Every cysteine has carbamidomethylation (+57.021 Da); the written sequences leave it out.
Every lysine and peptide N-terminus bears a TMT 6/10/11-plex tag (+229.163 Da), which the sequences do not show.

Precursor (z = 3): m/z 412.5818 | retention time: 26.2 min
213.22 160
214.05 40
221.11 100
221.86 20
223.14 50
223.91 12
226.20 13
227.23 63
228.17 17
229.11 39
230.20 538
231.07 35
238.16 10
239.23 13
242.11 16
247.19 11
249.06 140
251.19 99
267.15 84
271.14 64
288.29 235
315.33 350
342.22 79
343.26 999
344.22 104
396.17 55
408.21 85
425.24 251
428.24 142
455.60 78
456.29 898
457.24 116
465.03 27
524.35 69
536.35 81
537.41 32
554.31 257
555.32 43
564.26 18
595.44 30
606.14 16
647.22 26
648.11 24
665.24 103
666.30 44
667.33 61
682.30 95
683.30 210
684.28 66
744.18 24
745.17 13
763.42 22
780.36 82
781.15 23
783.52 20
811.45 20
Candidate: LLPEEHLR (confident, 99%)
PTMs: only the fixed ones
Molecular formula: C53[13C]4H95N14[15N]O15
Precursor error: -0.1 ppm
Matched intensity: 66%
Backbone bonds with an ion: 6 of 7
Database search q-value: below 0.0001
Protein: Beta-1,4 N-acetylgalactosaminyltransferase 2 (B4galnt2, Q09199)
Position in protein: 60-67
Protein's organism: Mus musculus
Fragment matches:
y3^2	213.22
y2-NH3	271.14
y2	288.29
a1	315.33
b1	343.26
y3-NH3	408.21
y3	425.24
a2	428.24
b2	456.29
b2 isotope	457.24
b3-NH3 or y4-H2O	536.35
y4	554.31
y4 isotope	555.32
b4	682.30
y5	683.30
y5 isotope	684.28
y6	780.36
b5	811.45

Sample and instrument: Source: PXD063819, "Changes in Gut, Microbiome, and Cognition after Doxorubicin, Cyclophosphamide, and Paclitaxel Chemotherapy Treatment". Source species: Mus musculus. The sample was digested using trypsin. Tandem mass spectra were obtained on Orbitrap Eclipse. Fragments were measured at unit resolution, so match them within 0.5 m/z.